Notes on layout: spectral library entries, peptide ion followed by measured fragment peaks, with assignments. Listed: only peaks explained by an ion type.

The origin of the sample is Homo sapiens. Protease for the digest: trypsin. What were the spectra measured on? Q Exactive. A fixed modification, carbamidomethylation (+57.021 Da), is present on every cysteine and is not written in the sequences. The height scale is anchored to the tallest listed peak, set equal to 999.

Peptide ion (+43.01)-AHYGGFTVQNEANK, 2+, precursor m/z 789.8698
-----
129.103 14 "y1-H2O"
224.115 23 "a2"
252.109 200 "b2"
261.156 32 "y2"
273.135 21 "internal-HY-CO"
301.130 20 "internal-HY"
332.193 32 "y3"
387.178 20 "a3"
415.172 66 "b3"
461.236 38 "y4"
472.193 27 "b4"
529.215 52 "b5"
558.251 30 "y5-NH3"
575.282 105 "y5"
686.315 100 "y6-NH3"
703.338 120 "y6"
732.849 159 "y13^2"
759.322 155 "b7-H2O"
777.330 71 "b7"
802.404 87 "y7"
858.393 117 "b8-H2O"
876.409 69 "b8"
903.454 156 "y8"
1004.464 140 "b9"
1107.544 194 "y10"
1164.567 999 "y11"
1327.630 894 "y12"
-----
Conf.: 85%

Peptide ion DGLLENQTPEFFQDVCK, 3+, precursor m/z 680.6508
-----
120.081 43 "imm F"
147.113 11 "y1"
199.108 14 "internal-TP"
227.103 42 "internal-PE"
258.145 14 "a3"
286.139 69 "b3"
289.131 12 "y2-H2O"
307.143 76 "y2"
344.159 15 "internal-NQT"
374.171 24 "internal-PEF"
399.225 25 "b4"
406.211 43 "y3"
521.239 62 "y4"
585.276 52 "y9^2"
632.276 63 "y5-NH3"
649.298 157 "y5"
764.327 69 "internal-PEFFQD"
796.368 274 "y6"
943.439 405 "y7"
1169.536 999 "y9"
-----
Conf.: 99%

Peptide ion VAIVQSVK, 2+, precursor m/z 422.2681
-----
143.118 77 "a2"
147.113 17 "y1"
171.113 68 "b2"
213.160 17 "internal-IV"
216.098 24 "internal-QS"
228.134 29 "internal-VQ"
246.181 16 "y2"
284.196 20 "b3"
297.155 50 "internal-VQS-H2O"
315.166 38 "internal-VQS"
333.213 123 "y3"
341.217 38 "internal-IVQ"
428.250 35 "internal-IVQS"
444.245 114 "y4-NH3"
461.272 189 "y4"
560.341 612 "y5"
673.424 942 "y6"
744.461 999 "y7"
-----
Conf.: 99%

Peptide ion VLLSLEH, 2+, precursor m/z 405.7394
-----
156.077 391 "y1"
173.129 14 "internal-LS-CO"
185.165 429 "a2"
199.181 37 "internal-LL-CO"
201.122 47 "internal-LS"
213.160 156 "b2"
227.176 11 "internal-LL"
243.134 21 "internal-LE"
267.109 284 "y2-H2O"
285.119 187 "y2"
330.168 85 "internal-SLE"
398.205 94 "y3"
485.236 542 "y4"
598.321 999 "y5"
711.403 232 "y6"
-----
Conf.: 99%

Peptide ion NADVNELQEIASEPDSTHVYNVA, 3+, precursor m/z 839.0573
-----
158.092 12 "a2"
186.087 34 "b2"
214.119 12 "internal-VN"
244.093 15 "internal-NE"
258.109 23 "internal-QE"
301.114 45 "b3"
357.177 18 "internal-NEL"
371.192 32 "internal-ELQ"
400.183 42 "b4"
485.237 19 "internal-NELQ"
538.225 125 "internal-PDSTH"
626.237 50 "b6-NH3"
637.294 241 "internal-PDSTHV"
643.268 153 "b6"
728.357 32 "a7"
739.330 99 "b7-NH3"
756.352 138 "b7"
867.390 105 "b8-NH3"
884.412 172 "b8"
996.429 347 "b9-NH3"
1013.460 999 "b9"
1085.485 174 "y10-NH3"
1102.516 673 "y10"
1300.585 131 "y12-H2O"
1318.582 122 "y12"
1389.641 169 "y13"
-----
Conf.: 99%